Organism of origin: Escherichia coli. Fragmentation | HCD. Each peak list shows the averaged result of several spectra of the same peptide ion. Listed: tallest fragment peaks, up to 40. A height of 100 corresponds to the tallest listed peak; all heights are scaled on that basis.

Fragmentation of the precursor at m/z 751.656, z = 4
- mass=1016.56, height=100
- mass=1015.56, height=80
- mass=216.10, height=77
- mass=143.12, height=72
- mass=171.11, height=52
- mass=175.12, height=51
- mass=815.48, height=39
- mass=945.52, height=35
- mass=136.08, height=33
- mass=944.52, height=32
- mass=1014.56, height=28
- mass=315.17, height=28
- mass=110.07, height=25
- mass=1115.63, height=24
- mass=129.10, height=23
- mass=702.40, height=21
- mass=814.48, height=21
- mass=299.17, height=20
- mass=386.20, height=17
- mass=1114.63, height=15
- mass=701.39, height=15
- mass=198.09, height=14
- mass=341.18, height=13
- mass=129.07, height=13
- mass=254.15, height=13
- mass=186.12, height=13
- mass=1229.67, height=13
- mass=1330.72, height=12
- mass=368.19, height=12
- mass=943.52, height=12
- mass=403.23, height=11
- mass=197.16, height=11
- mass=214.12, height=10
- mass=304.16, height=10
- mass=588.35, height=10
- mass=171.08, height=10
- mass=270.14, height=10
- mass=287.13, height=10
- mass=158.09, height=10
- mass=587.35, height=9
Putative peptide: KLLAEAGYTADKPLTIN[Deamidated]LLYNTSDLHK
Probability correct: 0.40
Not ruled out: KLLAEAGYTADKPLTINLLYN[Deamidated]TSDLHK (confidence 0.20); LGIVMDPIANINIKKDSSFAM[Oxidation]LLEAQR (confidence 0.05); other (confidence 0.35)
Ions assigned for the first candidate:
136.08	imm Y
110.07	imm H
129.10	y1-H2O+